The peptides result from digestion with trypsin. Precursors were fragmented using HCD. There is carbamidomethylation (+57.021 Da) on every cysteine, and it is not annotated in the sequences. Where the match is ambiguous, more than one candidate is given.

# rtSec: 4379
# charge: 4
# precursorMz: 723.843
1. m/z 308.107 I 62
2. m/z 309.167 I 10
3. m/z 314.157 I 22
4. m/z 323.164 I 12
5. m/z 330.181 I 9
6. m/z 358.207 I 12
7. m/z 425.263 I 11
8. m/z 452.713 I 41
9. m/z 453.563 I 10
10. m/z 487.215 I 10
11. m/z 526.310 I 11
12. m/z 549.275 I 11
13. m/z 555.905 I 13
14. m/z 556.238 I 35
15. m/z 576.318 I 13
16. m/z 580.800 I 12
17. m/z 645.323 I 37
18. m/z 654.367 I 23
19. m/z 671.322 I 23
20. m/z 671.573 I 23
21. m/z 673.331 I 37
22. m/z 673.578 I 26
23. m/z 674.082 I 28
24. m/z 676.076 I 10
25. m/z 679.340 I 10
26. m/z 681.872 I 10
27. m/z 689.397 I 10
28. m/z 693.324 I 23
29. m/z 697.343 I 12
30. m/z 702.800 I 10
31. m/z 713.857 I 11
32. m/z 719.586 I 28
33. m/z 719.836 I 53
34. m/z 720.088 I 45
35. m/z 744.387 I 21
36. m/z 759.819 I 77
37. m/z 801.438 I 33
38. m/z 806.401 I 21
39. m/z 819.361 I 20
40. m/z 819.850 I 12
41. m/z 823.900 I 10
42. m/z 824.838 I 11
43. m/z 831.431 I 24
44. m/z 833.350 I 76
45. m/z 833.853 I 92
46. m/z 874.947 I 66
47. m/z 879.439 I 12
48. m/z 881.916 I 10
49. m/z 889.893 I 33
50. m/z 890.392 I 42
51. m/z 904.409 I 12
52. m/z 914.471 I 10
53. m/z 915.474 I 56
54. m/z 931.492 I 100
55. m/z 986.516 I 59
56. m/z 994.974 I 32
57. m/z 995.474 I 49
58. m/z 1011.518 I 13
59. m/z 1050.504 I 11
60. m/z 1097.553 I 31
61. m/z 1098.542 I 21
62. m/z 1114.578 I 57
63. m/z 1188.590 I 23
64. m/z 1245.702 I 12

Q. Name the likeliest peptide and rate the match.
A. [Carbamyl]-NRPPHVCPECGGNFLQANFQTHLR (prob. 0.99)

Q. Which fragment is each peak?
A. b2 at 314.16, b5++ at 323.16, y3 at 425.26, b7++ at 452.71, y4 at 526.31, y9-NH3++ at 549.28, b14+++ at 555.91, b5 at 645.32, y5 at 654.37, b12++ at 702.80, p-NH3++++ at 719.59, p-NH3++++ isotope at 719.84, p-NH3++++ 2nd isotope at 720.09, b6 at 744.39, b13++ at 759.82, y6 at 801.44, b14-NH3++ at 824.84, b14++ at 833.35, b14++ isotope at 833.85, y15++ at 881.92, b15++ at 889.89, b15++ isotope at 890.39, b7 at 904.41, y7 at 915.47, y8 at 986.52, y17++ at 994.97, y17++ isotope at 995.47, y9-NH3 at 1097.55, y9 at 1114.58